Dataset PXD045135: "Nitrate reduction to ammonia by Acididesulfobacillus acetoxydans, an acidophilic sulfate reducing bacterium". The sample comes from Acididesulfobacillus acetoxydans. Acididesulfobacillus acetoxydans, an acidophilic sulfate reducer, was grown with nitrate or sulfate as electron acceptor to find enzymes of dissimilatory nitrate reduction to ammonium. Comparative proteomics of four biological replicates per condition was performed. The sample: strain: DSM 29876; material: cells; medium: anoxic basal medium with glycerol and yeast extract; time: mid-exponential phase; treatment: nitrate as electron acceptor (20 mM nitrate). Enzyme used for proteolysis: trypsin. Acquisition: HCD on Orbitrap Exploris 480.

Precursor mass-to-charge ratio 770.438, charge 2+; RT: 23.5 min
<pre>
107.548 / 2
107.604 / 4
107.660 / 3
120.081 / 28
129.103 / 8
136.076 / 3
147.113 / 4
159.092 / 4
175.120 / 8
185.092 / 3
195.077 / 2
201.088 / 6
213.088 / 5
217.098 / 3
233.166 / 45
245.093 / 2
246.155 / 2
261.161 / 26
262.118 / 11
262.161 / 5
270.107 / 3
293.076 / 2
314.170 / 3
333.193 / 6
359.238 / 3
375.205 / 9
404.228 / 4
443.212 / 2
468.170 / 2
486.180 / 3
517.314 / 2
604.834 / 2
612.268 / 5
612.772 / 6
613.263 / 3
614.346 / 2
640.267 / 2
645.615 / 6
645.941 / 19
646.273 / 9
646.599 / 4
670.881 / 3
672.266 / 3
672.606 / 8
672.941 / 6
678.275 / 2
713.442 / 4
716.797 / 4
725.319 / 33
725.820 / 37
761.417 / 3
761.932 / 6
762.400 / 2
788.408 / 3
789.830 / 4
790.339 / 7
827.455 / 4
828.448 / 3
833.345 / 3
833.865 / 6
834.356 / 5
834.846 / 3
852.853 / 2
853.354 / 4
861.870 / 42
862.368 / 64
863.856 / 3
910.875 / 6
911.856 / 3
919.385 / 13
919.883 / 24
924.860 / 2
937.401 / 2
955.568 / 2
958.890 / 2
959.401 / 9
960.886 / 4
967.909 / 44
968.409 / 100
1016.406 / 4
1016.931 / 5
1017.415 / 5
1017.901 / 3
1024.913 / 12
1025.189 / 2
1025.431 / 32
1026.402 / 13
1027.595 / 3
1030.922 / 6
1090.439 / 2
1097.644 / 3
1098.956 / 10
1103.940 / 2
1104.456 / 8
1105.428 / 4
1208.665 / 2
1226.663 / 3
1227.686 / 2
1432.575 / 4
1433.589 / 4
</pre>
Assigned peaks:
- 147.11: y1 +K
- 333.19: y2 +W
- 404.23: y3 +A
- 517.31: y4 +L
- 713.44: y6 +PV
- 955.57: y8 +KN
- 1097.64: y10 +AA
- 201.09: b2 +EA
- 314.17: b3 +I
- 443.21: b4 +E
- 129.10: y1-H2O
- 1208.67: y11-H2O
- 604.83: y11-H2O^2
- 761.42: precursor-H2O^2
- 159.09: imm(W)
Sequence: EAIEAAKNPVLAWK
Match probability: 0.90
Alternatives: none close
Modified residues: none
Matched intensity: 6%
Taxon: Acididesulfobacillus acetoxydans
Precursor neutral mass: 1538.861 Da